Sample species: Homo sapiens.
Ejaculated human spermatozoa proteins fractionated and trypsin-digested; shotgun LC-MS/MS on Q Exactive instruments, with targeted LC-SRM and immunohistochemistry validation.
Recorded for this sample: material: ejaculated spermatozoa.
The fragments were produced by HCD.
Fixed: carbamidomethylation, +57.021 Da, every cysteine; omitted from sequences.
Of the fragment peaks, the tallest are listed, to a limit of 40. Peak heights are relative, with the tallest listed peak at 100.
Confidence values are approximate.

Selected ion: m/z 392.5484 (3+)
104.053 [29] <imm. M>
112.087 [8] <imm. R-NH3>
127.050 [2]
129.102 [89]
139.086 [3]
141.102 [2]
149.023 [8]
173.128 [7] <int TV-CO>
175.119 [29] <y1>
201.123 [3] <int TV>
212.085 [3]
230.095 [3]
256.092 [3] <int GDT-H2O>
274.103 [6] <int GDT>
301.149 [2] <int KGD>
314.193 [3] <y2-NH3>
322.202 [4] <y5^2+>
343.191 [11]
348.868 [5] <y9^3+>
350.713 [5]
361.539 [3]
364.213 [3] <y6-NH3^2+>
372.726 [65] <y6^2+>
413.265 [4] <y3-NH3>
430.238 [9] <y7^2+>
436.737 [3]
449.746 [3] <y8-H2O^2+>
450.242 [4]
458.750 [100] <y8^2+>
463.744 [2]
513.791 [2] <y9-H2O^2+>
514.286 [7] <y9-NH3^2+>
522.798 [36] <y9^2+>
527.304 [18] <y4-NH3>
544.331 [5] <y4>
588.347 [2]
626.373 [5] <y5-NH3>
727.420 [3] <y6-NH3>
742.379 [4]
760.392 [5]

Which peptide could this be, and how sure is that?
MKGDTVNVRR (99%)